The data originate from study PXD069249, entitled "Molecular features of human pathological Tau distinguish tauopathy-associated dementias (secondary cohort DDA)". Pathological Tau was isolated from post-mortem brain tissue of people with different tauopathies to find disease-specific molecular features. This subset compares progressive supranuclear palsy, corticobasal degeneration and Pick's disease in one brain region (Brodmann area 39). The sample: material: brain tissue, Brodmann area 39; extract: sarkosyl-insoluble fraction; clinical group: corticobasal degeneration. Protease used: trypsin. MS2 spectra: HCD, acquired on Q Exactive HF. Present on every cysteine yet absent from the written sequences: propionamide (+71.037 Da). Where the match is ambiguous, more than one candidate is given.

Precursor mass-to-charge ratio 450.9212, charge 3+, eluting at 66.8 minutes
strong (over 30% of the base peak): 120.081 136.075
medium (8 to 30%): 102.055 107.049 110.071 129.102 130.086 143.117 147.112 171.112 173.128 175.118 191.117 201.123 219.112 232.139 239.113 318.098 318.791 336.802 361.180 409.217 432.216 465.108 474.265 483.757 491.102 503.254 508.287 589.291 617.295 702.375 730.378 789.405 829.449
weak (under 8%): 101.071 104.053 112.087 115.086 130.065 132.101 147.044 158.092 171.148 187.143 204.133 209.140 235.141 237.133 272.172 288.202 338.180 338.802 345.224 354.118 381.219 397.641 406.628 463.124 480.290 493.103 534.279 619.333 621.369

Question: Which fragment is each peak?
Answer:
  102.055 E immonium
  110.071 H immonium
  112.087 R-NH3 immonium
  143.117 a2
  158.092 y1-NH3
  171.112 b2
  175.118 y1
  232.139 y2
  338.180 internal THV
  361.180 y3
  409.217 internal GITH
  432.216 y4
  483.757 y9++
  503.254 y5
  534.279 y10++
  617.295 y6
  619.333 y12++
  621.369 b6
  730.378 y7
  829.449 y8

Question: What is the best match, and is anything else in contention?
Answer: {"LGITHVLNAAEGR": "99%"}
Likely also present: LSLDELGR [z=2] - b2 201.123, y3 345.224, y4 474.265, y5 589.291, y6 702.375, y7 789.405